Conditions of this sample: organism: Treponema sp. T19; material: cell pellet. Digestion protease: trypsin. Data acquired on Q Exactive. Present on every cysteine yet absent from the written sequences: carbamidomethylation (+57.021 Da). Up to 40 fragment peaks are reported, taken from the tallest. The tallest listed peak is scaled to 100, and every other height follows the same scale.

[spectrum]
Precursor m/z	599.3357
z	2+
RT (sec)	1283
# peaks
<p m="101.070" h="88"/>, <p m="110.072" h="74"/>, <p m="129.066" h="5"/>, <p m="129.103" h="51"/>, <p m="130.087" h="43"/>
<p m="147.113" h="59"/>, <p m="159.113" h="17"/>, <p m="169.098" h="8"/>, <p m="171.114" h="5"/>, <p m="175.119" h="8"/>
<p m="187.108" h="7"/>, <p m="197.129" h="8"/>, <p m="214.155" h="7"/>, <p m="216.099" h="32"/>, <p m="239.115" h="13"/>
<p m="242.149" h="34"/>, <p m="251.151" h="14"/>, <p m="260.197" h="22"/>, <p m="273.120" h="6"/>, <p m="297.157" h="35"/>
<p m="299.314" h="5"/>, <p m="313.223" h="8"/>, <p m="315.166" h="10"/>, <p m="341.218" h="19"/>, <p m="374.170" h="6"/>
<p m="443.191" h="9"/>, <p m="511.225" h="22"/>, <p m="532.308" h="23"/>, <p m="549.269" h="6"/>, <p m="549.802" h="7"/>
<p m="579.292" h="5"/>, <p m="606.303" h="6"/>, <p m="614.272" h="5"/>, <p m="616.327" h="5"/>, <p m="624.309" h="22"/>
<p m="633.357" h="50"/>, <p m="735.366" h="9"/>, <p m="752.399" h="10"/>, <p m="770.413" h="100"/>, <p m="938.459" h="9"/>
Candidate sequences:
1. VSQIHTSANLK (prob. 0.99)
PTMs: none
Molecular formula: C51H88N16O17
Calculated mass: 1196.6513 Da
Precursor mass error: +4.6 ppm
Stretches of unproven order: S7-N9
Annotation:
101.070 imm(Q)
110.072 imm(H)
129.103 y1-H2O
130.087 y1-NH3
147.113 y1
159.113 a2
169.098 b2-H2O
187.108 b2
214.155 internal QI-CO
216.099 internal SQ
239.115 internal HT
242.149 internal QI
251.151 internal IH
260.197 y2
273.120 internal SAN
297.157 b3-H2O
315.166 b3
374.170 internal TSAN
532.308 y5
549.802 y10 2+
616.327 y6-NH3
633.357 y6
735.366 b7-H2O
752.399 y7-H2O
770.413 y7
938.459 b9